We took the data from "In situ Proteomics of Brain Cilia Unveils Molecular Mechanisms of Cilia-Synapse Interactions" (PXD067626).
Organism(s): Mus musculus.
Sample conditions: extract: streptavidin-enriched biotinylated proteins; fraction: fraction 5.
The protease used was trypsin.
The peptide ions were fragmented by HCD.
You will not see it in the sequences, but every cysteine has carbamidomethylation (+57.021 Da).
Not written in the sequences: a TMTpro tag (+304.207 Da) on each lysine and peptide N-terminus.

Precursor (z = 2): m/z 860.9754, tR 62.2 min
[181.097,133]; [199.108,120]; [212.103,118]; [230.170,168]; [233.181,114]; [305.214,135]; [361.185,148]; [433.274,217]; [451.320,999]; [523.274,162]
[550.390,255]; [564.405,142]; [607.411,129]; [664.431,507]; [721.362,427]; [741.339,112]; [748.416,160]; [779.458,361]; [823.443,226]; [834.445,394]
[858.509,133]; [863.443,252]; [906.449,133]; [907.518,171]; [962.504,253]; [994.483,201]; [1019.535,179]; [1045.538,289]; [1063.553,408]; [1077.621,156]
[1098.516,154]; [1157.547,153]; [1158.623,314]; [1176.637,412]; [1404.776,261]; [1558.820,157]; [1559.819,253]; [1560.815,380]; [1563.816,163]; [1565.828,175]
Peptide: TGGIDDMYLK, probability 0.99
Modifications: only the fixed ones
Elemental formula: C64[13C]14H127N13[15N]4O23S
Theoretical neutral mass: 1719.9363 Da
Precursor mass error: -0.0 ppm
Bond coverage: 5 of 9
Explained peaks: 305.214 -> intact tag, 451.320 -> y1, 564.405 -> y2, 748.416 -> b5, 858.509 -> y4, 863.443 -> b6, 994.483 -> b7, 1157.547 -> b8